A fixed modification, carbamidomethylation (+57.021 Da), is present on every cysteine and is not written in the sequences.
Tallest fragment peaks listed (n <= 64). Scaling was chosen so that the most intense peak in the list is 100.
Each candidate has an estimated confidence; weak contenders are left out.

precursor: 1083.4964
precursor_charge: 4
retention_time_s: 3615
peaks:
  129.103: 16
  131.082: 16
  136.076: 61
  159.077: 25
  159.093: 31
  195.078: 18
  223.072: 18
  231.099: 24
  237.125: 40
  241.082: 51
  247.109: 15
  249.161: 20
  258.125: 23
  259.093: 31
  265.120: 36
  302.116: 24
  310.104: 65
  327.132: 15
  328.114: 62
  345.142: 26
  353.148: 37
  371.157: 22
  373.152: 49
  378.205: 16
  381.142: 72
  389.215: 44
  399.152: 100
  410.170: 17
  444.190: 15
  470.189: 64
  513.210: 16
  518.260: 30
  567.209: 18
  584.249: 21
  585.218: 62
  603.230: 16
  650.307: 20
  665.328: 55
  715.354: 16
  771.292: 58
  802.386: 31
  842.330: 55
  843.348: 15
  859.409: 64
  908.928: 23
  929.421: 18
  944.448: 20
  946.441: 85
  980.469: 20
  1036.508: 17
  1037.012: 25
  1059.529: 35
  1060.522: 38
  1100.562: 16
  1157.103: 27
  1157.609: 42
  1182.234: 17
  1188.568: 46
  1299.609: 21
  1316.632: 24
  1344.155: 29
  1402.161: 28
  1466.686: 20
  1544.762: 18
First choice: EESAADWALYTYEDGSDDLKLAASGEGGLQELSGHFENQK
Match probability: 90%
Competing matches: none found
PTMs: none
Calculated monoisotopic mass: 4329.9462 Da
Precursor error: +2.4 ppm
Backbone bonds with an ion: 18 of 39
Source protein: Drebrin (DBN1, Q16643)
Protein's organism: Homo sapiens
Fragment ions: y1-H2O = 129.103 | internal SA-CO = 131.082 | imm(Y) = 136.076 | internal SA = 159.077 | imm(W) = 159.093 | a2 = 231.099 | internal YT-CO = 237.125 | b2-H2O = 241.082 | internal YT-H2O = 247.109 | internal WA = 258.125 | b2 = 259.093 | internal YT = 265.120 | internal DW = 302.116 | b3-H2O = 328.114 | internal SAAD = 345.142 | internal ADW = 373.152 | internal LYT = 378.205 | y3 = 389.215 | b4-H2O = 399.152 | internal AADW = 444.190 | b5-H2O = 470.189 | y4 = 518.260 | b6-H2O = 585.218 | b6 = 603.230 | y11-NH3^2 = 650.307 | y5 = 665.328 | y12^2 = 715.354 | b7-H2O = 771.292 | y6 = 802.386 | b8-H2O = 842.330 | y7 = 859.409 | y17^2 = 908.928 | y8-NH3 = 929.421 | y18^2 = 944.448 | y8 = 946.441 | y20^2 = 1036.508 | y20^2 iso1 = 1037.012 | y9 = 1059.529 | y21^2 = 1100.562 | y22^2 = 1157.103 | y22^2 iso1 = 1157.609 | y10 = 1188.568 | y11-NH3 = 1299.609 | y11 = 1316.632 | y26^2 = 1344.155

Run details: Material from Homo sapiens was analysed. Digestion: trypsin. How were the ions fragmented? By HCD.